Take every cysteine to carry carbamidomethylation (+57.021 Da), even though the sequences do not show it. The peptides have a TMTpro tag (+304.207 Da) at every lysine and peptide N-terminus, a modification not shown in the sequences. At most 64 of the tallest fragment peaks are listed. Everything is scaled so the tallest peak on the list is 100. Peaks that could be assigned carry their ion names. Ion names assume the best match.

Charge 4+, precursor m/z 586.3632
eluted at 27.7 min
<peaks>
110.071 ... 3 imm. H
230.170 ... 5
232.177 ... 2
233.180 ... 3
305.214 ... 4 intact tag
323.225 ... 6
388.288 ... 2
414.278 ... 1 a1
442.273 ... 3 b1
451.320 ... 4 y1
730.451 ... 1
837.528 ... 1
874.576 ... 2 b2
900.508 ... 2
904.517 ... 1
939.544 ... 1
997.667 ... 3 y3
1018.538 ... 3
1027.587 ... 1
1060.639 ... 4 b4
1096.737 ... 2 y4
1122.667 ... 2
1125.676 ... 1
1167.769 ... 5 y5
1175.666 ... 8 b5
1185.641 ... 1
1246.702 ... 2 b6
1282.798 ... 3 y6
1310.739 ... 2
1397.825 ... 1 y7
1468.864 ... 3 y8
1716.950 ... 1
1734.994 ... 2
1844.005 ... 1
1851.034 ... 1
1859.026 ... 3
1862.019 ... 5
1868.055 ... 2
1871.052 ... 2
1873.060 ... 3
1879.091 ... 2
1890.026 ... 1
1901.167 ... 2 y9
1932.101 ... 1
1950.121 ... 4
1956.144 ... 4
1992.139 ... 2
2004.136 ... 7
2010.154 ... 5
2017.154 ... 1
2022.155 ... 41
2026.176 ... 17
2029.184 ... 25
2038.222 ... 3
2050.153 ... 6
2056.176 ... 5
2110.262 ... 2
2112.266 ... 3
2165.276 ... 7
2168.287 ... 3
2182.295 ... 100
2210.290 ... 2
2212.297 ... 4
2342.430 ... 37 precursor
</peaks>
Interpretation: HKADN(deam)AVNKK [probable]
PTMs: deamidation on N5; Elemental formula: C79[13C]28H180N20[15N]8O28; Monoisotopic mass: 2341.4224 Da; Matched intensity: 22%; Backbone bonds with an ion: 8 of 9; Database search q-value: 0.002

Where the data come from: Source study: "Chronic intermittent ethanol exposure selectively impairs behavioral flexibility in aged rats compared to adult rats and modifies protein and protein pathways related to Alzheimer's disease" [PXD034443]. Taxonomy: Rattus norvegicus. Recorded for this sample: material: hippocampus; time: aged (70 weeks old at start); tmt mix: ethanol gavage and water gavage rats; fraction: 11. The protein sample was treated with trypsin for digestion. Data acquired on Q Exactive HF.